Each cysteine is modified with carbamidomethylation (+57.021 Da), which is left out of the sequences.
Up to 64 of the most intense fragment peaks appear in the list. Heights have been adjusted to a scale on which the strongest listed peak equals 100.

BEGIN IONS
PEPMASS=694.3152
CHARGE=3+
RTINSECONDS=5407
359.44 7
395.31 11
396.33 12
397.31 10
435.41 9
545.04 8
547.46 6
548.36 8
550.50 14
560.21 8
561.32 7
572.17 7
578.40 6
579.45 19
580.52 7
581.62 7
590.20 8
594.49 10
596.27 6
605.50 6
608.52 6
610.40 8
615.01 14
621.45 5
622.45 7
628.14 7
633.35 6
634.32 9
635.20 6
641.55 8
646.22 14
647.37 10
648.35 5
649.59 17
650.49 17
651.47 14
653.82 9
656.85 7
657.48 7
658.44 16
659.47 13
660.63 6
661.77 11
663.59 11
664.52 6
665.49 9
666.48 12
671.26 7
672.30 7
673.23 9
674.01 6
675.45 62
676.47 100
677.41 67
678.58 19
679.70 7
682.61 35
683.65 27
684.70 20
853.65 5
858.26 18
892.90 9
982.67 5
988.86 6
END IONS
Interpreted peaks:
- 596.27: y(6)
- 545.04: b(5)
- 658.44: b(6)
- 550.50: b(10)²⁺
- 615.01: b(11)²⁺
- 650.49: b(12)²⁺
- 858.26: b(16)²⁺ or a(8)
Putative IDs:
1) NSVDELNNNVEAVSQTSSSS (80%)
2) none of these (20%)
Measured neutral mass: 2079.924 Da

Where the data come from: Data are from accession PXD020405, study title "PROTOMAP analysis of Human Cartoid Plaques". The sample derives from Homo sapiens. The study compares the proteome of ruptured (ulcerated) regions of human carotid atherosclerotic plaques with stable plaque tissue from the same specimens, using the PROTOMAP approach. Experimental condition: material: carotid atherosclerotic plaque tissue; clinical group: carotid atherosclerosis; method: SDS-PAGE in-gel tryptic digest, label-free LC-MS/MS; fraction: gel band 20. Digest: trypsin. Ions fragmented via CID. Fragment m/z values are accurate only to about 0.5.